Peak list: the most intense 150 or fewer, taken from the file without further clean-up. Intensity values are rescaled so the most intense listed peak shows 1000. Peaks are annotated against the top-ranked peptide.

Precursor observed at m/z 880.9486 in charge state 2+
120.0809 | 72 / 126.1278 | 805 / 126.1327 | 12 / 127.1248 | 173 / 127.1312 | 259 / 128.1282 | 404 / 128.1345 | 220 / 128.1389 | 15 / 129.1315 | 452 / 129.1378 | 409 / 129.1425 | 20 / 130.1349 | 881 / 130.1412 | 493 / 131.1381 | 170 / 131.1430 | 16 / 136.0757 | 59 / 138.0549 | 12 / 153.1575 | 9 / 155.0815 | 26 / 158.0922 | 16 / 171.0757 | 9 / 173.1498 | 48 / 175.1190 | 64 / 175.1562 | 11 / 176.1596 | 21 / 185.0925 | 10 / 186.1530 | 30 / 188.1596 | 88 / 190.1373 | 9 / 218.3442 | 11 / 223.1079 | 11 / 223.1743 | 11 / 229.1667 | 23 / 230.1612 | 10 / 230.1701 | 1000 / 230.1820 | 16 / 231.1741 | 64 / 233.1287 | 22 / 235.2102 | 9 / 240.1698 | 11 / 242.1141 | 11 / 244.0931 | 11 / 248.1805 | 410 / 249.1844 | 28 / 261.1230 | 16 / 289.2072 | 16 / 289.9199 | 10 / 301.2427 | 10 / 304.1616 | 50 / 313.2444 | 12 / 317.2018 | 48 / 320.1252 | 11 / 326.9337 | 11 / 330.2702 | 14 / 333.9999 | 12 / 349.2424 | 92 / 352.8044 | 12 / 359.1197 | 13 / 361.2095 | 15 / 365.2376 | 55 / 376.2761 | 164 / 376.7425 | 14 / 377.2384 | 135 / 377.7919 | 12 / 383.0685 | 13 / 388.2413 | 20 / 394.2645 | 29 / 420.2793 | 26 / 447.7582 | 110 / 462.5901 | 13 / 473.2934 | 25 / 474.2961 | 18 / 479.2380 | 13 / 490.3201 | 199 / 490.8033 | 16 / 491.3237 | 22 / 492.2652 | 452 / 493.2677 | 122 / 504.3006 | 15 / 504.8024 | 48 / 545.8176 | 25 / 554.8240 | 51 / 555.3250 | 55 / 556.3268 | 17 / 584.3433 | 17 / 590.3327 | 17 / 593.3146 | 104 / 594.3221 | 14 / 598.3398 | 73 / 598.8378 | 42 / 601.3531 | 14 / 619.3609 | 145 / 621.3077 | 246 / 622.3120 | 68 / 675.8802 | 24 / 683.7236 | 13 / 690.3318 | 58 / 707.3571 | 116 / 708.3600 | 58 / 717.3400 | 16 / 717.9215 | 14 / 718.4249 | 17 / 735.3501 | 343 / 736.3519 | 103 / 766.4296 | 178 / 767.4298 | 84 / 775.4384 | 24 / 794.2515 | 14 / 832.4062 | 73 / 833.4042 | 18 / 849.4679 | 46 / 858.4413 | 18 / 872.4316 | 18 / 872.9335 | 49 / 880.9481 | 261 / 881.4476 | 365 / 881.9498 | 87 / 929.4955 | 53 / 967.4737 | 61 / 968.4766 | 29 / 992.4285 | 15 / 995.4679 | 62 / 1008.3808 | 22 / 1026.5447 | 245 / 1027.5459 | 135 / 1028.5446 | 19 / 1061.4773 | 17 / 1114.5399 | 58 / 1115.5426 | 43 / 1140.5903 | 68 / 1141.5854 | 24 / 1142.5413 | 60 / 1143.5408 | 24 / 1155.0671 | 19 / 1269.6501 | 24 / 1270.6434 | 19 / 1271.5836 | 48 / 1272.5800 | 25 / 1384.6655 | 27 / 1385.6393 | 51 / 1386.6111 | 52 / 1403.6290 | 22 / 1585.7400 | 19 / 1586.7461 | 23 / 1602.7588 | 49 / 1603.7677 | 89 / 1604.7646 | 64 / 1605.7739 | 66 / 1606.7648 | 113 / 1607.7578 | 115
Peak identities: 376.2761 is y(1) | 490.3201 is y(2) | 619.3609 is y(3) | 766.4296 is y(4) | 929.4955 is y(5) | 1026.5447 is y(6) | 1140.5903 is y(7) | 1384.6655 is y(9) | 377.2384 is b(1) | 492.2652 is b(2) | 621.3077 is b(3) | 735.3501 is b(4) | 832.4062 is b(5) | 995.4679 is b(6) | 1142.5413 is b(7) | 1271.5836 is b(8) | 1385.6393 is b(9) | 473.2934 is y(2)-NH3 | 601.3531 is y(3)-H2O | 717.3400 is b(4)-H2O | 349.2424 is a(1) | 593.3146 is a(3) | 707.3571 is a(4) | 967.4737 is a(6) | 1114.5399 is a(7) | 872.4316 is prec-NH3²⁺ | 880.9481 is prec²⁺ | 233.1287 is internal-PY-CO | 244.0931 is internal-EN | 261.1230 is internal-PY | 359.1197 is internal-DEN | 120.0809 is imm(F) | 136.0757 is imm(Y) | 230.1701 is whole tag | 126.1278 is reporter ion | 126.1327 is reporter ion | 127.1248 is reporter ion | 127.1312 is reporter ion | 128.1282 is reporter ion | 128.1345 is reporter ion | 128.1389 is reporter ion | 129.1315 is reporter ion | 129.1378 is reporter ion | 129.1425 is reporter ion | 130.1349 is reporter ion | 130.1412 is reporter ion | 131.1381 is reporter ion | 131.1430 is reporter ion | 231.1741 is whole tag+i | 491.3237 is y(2)+i | 493.2677 is b(2)+i | 594.3221 is a(3)+i | 622.3120 is b(3)+i | 708.3600 is a(4)+i | 736.3519 is b(4)+i | 767.4298 is y(4)+i | 833.4042 is b(5)+i | 881.4476 is prec²⁺+i | 881.9498 is prec²⁺+2i | 968.4766 is a(6)+i | 1027.5459 is y(6)+i | 1028.5446 is y(6)+2i | 1115.5426 is a(7)+i | 1141.5854 is y(7)+i | 1143.5408 is b(7)+i | 1272.5800 is b(8)+i
ID: (tmt)-FDENPYFENK(tmt)
Certainty: 0.99
Molecular formula: C76[13C]8H119N15[15N]2O24
Monoisotopic mass: 1759.8823 Da
Mass error: +0.2 ppm
Explained intensity: 78%
Bonds covered: 9 of 9
Measured neutral mass: 1759.883 Da
Termini: one end was not made by the enzyme
Residues whose order the peaks leave open: none

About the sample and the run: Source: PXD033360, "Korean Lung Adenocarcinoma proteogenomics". The analysed material came from Homo sapiens. Proteogenomic study of lung adenocarcinoma in never-smokers lacking EGFR and ALK alterations, integrating genome, transcriptome and TMT-based proteome and phosphoproteome of tumors and adjacent normal tissue. Tumors were classified into proliferation, immune, angiogenesis and metabolism subgroups with distinct outcomes. Each run is one high-pH fraction of a TMT 10-plex set mixing several patients' samples. Conditions of this sample: material: lung tissue; clinical group: never-smoker lung adenocarcinoma without EGFR or ALK alteration; extract: tryptic peptides, high-pH reversed-phase fraction, global proteome; fraction: 9. Protease for the digest: trypsin. Instrument and fragmentation method: Q Exactive, HCD.